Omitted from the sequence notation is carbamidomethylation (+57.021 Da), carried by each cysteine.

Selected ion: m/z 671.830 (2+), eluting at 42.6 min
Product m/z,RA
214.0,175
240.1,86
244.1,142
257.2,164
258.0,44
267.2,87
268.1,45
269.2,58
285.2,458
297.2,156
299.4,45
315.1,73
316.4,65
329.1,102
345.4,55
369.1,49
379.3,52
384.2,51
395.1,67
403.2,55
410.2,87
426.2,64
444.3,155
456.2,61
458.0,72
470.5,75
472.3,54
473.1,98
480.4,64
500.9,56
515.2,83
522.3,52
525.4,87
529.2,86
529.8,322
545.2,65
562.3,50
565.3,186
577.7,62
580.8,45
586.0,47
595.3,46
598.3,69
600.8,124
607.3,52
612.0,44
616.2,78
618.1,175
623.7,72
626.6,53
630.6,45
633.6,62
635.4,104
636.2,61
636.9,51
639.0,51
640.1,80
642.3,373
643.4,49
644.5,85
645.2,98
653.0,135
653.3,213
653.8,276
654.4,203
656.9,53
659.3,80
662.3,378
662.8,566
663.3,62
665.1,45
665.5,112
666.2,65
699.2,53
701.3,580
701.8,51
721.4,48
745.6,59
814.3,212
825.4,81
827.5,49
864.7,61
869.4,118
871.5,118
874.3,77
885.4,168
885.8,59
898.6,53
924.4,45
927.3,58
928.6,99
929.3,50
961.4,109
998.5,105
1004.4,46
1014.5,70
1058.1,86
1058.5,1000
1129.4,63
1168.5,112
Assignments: 214.0 [b3+]; 257.2 [a4+ or y2-NH3+]; 267.2 [b4-H2O+]; 285.2 [b4+]; 456.2 [y4-H2O+]; 529.8 [y10++]; 545.2 [y5+]; 565.3 [y11++]; 600.8 [y12++]; 616.2 [y6+]; 662.8 [prec-H2O++]; 869.4 [b10+]; 874.3 [y8+]; 961.4 [y9+]; 998.5 [b11+]; 1058.5 [y10+]; 1168.5 [b13+]
ID: AAAAPSEEAAEAVR - 0.99
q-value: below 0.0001 | Organism: Prymnesium parvum | Measured neutral mass: 1341.645 Da

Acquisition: Material from Prymnesium parvum was analysed. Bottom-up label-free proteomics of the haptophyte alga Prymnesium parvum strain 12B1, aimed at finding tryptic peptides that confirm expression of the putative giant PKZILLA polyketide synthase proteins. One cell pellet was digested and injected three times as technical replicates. Recorded for this sample: strain: 12B1; material: lyophilized cell pellet; extract: tryptic peptides (urea/SDS lysate). The protein sample was treated with trypsin for digestion. Tandem mass spectra were obtained on Orbitrap Fusion by means of CID fragmentation. Low-resolution MS/MS; allow 0.5 m/z on fragment masses.